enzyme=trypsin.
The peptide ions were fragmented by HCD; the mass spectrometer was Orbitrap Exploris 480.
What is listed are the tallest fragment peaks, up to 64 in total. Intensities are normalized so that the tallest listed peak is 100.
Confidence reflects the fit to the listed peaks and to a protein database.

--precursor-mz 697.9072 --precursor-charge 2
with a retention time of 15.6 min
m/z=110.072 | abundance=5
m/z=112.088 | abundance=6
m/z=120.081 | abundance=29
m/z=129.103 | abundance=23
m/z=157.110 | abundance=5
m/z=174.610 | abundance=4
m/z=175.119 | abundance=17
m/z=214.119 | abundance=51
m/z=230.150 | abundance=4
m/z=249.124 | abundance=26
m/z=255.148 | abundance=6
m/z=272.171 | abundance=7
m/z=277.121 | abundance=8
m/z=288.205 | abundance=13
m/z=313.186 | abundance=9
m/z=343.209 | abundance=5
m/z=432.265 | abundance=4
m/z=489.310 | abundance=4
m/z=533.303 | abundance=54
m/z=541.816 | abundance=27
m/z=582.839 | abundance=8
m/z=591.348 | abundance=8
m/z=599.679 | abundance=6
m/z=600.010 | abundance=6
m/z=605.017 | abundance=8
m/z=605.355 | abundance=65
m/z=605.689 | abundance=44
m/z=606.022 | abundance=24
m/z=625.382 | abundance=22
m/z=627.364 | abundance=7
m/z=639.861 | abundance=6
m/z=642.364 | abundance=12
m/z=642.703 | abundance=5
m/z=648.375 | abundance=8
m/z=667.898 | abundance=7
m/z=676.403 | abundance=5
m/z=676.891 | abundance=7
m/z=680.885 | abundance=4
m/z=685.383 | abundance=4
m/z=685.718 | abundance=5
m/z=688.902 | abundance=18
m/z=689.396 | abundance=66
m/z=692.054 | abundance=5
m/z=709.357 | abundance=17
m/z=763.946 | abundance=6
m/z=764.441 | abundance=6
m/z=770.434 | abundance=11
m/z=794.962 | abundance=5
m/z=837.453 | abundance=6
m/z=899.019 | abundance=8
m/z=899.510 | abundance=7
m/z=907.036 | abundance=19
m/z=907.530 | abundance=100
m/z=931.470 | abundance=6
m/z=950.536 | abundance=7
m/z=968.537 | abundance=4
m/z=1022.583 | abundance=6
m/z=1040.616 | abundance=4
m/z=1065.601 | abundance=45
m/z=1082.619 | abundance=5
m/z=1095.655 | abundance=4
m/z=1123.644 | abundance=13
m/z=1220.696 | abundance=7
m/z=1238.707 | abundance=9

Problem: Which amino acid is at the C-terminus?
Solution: The residue is arginine (R).

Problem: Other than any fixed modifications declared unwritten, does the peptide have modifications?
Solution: Modifications to report: none.

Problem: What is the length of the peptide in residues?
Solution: Length: 13 residues.

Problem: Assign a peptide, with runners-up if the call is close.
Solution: VNVPGFRPGKAPR
Probability: 99%

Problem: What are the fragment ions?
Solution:
175.119	y1
272.171	y2
343.209	y3
625.382	y6
1082.619	y10
541.816	y10^2+
591.348	y11^2+
648.375	y12^2+
214.119	b2
313.186	b3
770.434	b7
1123.644	b11
1220.696	b12
157.110	y1-H2O
255.148	y2-NH3
968.537	y9-NH3
1065.601	y10-NH3
533.303	y10-NH3^2+
582.839	y11-NH3^2+
639.861	y12-NH3^2+
688.902	p-H2O^2+
689.396	p-NH3^2+
112.088	imm(R-NH3)
120.081	imm(F)

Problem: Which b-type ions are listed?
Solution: b2, b3, b7, b11 and b12.

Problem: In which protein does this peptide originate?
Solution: Trigger factor (tig, A0A6N7ILF3, Desulfofundulus thermobenzoicus), residues 39 to 51; number of other genes with the same peptide: 1.

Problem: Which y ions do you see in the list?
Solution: y1, y2, y3, y6, y10, y11 and y12.